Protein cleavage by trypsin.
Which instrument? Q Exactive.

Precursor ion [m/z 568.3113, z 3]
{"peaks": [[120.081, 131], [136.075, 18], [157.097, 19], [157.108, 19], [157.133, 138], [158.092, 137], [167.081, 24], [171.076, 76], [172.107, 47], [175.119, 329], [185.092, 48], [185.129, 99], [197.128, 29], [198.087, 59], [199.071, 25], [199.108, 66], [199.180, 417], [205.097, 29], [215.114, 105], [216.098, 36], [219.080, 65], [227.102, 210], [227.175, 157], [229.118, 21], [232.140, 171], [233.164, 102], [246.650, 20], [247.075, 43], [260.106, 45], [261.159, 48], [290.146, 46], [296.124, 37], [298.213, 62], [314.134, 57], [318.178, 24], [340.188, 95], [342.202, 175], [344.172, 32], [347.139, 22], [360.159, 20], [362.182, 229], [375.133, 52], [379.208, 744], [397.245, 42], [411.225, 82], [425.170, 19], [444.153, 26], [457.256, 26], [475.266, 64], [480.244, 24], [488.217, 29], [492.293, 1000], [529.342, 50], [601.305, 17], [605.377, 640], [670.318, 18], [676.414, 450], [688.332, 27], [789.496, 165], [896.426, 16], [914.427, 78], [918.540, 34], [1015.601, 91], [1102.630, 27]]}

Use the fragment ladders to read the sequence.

Precursor m/z 568.3113 at 3+ works out to 1701.912 Da neutral mass.

Reading the y ions from the C-terminus, with water plus a proton (19.018) as the start:
y1 175.119: +156.101 = R
y2 232.140: +57.021 = G
y3 379.208: +147.068 = F
y4 492.293: +113.085 = L/I
y5 605.377: +113.084 = L/I
y6 676.414: +71.037 = A
y7 789.496: +113.082 = L/I
y8 918.540: +129.044 = E
y9 1015.601: +97.061 = P
y10 1102.630: +87.029 = S
Final y -> MH+: 600.29 = residues not identified by this step

b fragments, read from the N-terminus, starting with one proton (1.007):
b2 227.175: +226.168 = possibly L/I + L/I
b3 342.202: +115.027 = D
b5 601.305: +259.103 = a gap consistent with C + R, or M + Q
b6 688.332: +87.027 = S
b8 914.427: +226.095 = a gap consistent with E + P

Putting the steps together: [gap 226.168]D[gap 259.103]SPELALLFGR. This is not a full sequence. Each L may be isoleucine.

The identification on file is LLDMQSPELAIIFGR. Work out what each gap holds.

226.168 Da is LL, whose residues add up to 226.168.
259.103 Da is MQ, whose residues add up to 259.099.
The peptide's calculated mass is 1701.912 Da.

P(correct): 99%
Fragment annotation: 120.081 [imm. F]; 157.097 [int(SP-CO)]; 157.108 [y(1)-H2O]; 157.133 [int(LA-CO)]; 158.092 [y(1)-NH3]; 167.081 [int(SP-H2O)]; 175.119 [y(1)]; 185.092 [int(SP)]; 185.129 [int(LA)]; 198.087 [int(QS-H2O)]; 199.108 [int(PE-CO)]; 199.180 [a(2)]; 205.097 [int(FG)]; 215.114 [y(2)-NH3]; 216.098 [int(QS)]; 219.080 [int(DM-CO)]; 227.102 [int(PE)]; 227.175 [b(2)]; 229.118 [int(LD)]; 232.140 [y(2)]; 233.164 [int(IF-CO)]; 246.650 [y(4)^2]; 247.075 [int(DM)]; 260.106 [int(MQ)]; 261.159 [int(IF)]; 296.124 [int(SPE-H2O)]; 298.213 [int(LAI)]; 314.134 [int(SPE)]; 340.188 [int(PEL)]; 342.202 [b(3)]; 347.139 [int(MQS)]; 360.159 [int(LDM)]; 362.182 [y(3)-NH3]; 375.133 [int(DMQ)]; 379.208 [y(3)]; 411.225 [int(PELA)]; 475.266 [y(4)-NH3]; 488.217 [int(LDMQ)]; 492.293 [y(4)]; 601.305 [b(5)]; 605.377 [y(5)]; 670.318 [b(6)-H2O]; 676.414 [y(6)]; 688.332 [b(6)]; 789.496 [y(7)]; 914.427 [b(8)]; 918.540 [y(8)]; 1015.601 [y(9)]; 1102.630 [y(10)]